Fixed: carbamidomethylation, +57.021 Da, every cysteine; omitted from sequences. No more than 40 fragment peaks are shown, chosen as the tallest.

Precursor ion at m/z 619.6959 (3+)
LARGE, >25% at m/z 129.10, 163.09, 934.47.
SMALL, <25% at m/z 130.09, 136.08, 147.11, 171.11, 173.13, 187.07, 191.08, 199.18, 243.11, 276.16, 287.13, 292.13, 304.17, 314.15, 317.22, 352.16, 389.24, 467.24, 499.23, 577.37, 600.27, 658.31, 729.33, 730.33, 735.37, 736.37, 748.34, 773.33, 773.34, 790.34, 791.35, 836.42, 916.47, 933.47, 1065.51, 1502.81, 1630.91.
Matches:
* ILKPDEVDKFVAIIEK [very likely, 90%]
Mods: none; Error: -0.0 ppm; Intensity explained: 21%; Protein match: Proteasome subunit alpha type (NEMVEDRAFT_v1g179894, A7RMQ8); Organism: Nematostella vectensis
Assignments: y1 +K = 147.11 | y2 +E = 276.16 | y3 +I = 389.24 | y13 = 1502.81 | y14 +K = 1630.91 | y1-H2O = 129.10 | y1-NH3 = 130.09 | a2 = 199.18

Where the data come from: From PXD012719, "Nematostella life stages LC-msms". Taxonomy: Nematostella vectensis. Proteins were digested with trypsin. Acquired on Q Exactive. Processing: isotope clusters collapsed and converted to charge 1; other peaks left as measured.